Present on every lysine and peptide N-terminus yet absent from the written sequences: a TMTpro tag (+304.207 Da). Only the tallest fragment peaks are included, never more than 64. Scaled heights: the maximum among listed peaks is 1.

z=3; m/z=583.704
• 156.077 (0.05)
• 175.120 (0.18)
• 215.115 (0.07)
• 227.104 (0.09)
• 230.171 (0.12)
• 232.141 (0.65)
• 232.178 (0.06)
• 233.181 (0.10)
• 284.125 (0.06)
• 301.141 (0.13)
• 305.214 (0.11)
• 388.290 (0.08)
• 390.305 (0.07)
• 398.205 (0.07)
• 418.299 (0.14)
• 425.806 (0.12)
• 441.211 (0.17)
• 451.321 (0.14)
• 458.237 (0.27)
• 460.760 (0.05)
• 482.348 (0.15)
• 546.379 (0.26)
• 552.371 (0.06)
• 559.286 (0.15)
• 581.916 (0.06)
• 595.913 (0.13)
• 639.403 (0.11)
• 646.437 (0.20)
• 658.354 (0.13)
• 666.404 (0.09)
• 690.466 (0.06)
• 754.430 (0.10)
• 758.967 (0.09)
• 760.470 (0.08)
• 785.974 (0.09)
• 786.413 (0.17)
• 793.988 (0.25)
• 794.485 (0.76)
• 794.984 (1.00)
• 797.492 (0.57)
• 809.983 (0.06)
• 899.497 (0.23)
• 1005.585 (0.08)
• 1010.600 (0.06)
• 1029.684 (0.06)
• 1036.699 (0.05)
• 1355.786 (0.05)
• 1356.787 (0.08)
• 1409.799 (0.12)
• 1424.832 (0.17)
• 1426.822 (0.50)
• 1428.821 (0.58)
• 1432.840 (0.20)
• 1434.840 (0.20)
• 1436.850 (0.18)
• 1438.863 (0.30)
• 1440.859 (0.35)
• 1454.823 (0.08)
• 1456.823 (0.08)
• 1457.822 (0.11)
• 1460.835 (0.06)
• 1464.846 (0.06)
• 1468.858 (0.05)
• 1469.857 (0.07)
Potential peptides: {"LKLQVTPEGR": 0.99}
PTMs: only the fixed ones | Chemical formula: C66[13C]14H139N17[15N]4O21 | Monoisotopic mass: 1748.0805 Da | Intensity explained: 30% | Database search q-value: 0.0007
Fragment assignments:
• 156.077 (0.05) <unknown>
• 175.120 (0.18) <y1>
• 215.115 (0.07) <y2-17>
• 227.104 (0.09) <unknown>
• 230.171 (0.12) <unknown>
• 232.141 (0.65) <y2>
• 232.178 (0.06) <unknown>
• 233.181 (0.10) <unknown>
• 284.125 (0.06) <PEG internal>
• 301.141 (0.13) <unknown>
• 305.214 (0.11) <tag ion>
• 388.290 (0.08) <unknown>
• 390.305 (0.07) <a1>
• 398.205 (0.07) <unknown>
• 418.299 (0.14) <b1>
• 425.806 (0.12) <b2(2+)>
• 441.211 (0.17) <y4-17>
• 451.321 (0.14) <unknown>
• 458.237 (0.27) <y4>
• 460.760 (0.05) <unknown>
• 482.348 (0.15) <b3(2+)>
• 546.379 (0.26) <b4(2+)>
• 552.371 (0.06) <unknown>
• 559.286 (0.15) <y5>
• 581.916 (0.06) <unknown>
• 595.913 (0.13) <b5(2+)>
• 639.403 (0.11) <unknown>
• 646.437 (0.20) <b6(2+)>
• 658.354 (0.13) <y6>
• 666.404 (0.09) <y9(2+)>
• 690.466 (0.06) <unknown>
• 754.430 (0.10) <unknown>
• 758.967 (0.09) <unknown>
• 760.470 (0.08) <unknown>
• 785.974 (0.09) <unknown>
• 786.413 (0.17) <y7>
• 793.988 (0.25) <unknown>
• 794.485 (0.76) <unknown>
• 794.984 (1.00) <unknown>
• 797.492 (0.57) <unknown>
• 809.983 (0.06) <unknown>
• 899.497 (0.23) <y8>
• 1005.585 (0.08) <unknown>
• 1010.600 (0.06) <unknown>
• 1029.684 (0.06) <unknown>
• 1036.699 (0.05) <unknown>
• 1355.786 (0.05) <unknown>
• 1356.787 (0.08) <unknown>
• 1409.799 (0.12) <unknown>
• 1424.832 (0.17) <unknown>
• 1426.822 (0.50) <unknown>
• 1428.821 (0.58) <unknown>
• 1432.840 (0.20) <unknown>
• 1434.840 (0.20) <unknown>
• 1436.850 (0.18) <unknown>
• 1438.863 (0.30) <unknown>
• 1440.859 (0.35) <unknown>
• 1454.823 (0.08) <unknown>
• 1456.823 (0.08) <unknown>
• 1457.822 (0.11) <unknown>
• 1460.835 (0.06) <unknown>
• 1464.846 (0.06) <unknown>
• 1468.858 (0.05) <unknown>
• 1469.857 (0.07) <unknown>

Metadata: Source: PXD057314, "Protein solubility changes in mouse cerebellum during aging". organism=Mus musculus. The study examines how protein solubility in mouse cerebellum changes with age, profiling soluble and insoluble (insolubilome) tissue fractions. Samples were pooled in one 18-plex TMT set, and each run is one basic pH reverse phase fraction of that pooled mix. The sample: run type: fraction series; material: cerebellum; fraction: 30. Digestion protease: trypsin. The instrument was Orbitrap Exploris 480, and the fragmentation method was HCD.